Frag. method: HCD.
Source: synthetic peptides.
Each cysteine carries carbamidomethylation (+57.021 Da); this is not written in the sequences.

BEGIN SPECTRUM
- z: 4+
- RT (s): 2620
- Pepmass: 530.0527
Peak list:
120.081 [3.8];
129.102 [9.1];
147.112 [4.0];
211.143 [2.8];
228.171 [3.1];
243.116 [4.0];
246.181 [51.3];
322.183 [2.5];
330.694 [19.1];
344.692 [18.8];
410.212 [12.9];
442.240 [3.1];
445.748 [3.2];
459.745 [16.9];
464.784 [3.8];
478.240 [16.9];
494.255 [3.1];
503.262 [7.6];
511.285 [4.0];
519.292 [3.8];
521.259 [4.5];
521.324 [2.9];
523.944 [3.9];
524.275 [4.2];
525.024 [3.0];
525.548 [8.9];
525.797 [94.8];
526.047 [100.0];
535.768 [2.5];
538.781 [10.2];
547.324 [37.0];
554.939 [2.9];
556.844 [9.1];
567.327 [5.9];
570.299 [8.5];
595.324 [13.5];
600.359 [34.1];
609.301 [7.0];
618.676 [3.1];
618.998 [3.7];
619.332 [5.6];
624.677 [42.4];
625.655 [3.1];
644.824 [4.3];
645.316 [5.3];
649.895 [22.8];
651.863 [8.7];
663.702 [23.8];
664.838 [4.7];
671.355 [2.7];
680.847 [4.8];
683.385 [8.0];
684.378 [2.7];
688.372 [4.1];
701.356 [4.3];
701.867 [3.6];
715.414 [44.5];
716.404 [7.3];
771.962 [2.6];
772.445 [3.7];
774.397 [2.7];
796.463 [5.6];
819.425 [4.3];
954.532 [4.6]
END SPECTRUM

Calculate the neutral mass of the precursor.
From (m/z − 1.00728) × 4 we get 2116.182 Da.

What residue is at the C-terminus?
It is lysine (K).

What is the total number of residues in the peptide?
Length: 19 residues.

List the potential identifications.
1) KPDHPLMVSALLQLRGDVK [99%]

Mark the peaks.
129.102 = y1-H2O, 147.112 = y1, 211.143 = int PL, 228.171 = y2-H2O, 246.181 = y2, 344.692 = b6²⁺, 410.212 = b7²⁺, 442.240 = int LRGD, 459.745 = b8²⁺, 464.784 = y8²⁺, 478.240 = b4, 494.255 = b9-H2O²⁺, 503.262 = b9²⁺, 521.324 = y9²⁺, 525.548 = precursor-H2O⁴⁺, 525.797 = precursor-NH3⁴⁺, 526.047 = precursor-NH3⁴⁺ isotope, 538.781 = b10²⁺, 547.324 = y15³⁺, 556.844 = y10²⁺, 567.327 = b15³⁺, 595.324 = b11²⁺, 600.359 = y11²⁺, 624.677 = b17³⁺, 649.895 = y12²⁺, 651.863 = b12²⁺, 663.702 = y18³⁺, 671.355 = b6-NH3, 688.372 = b6, 715.414 = y13²⁺, 771.962 = y14²⁺, 819.425 = b7

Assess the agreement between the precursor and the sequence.
Theory gives m/z 530.0529; the error is then -0.5 ppm.

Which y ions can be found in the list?
y1, y2, y8, y9, y10, y11, y12, y13, y14, y15 and y18.

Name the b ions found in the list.
b4, b6, b7, b8, b9, b10, b11, b12, b15 and b17.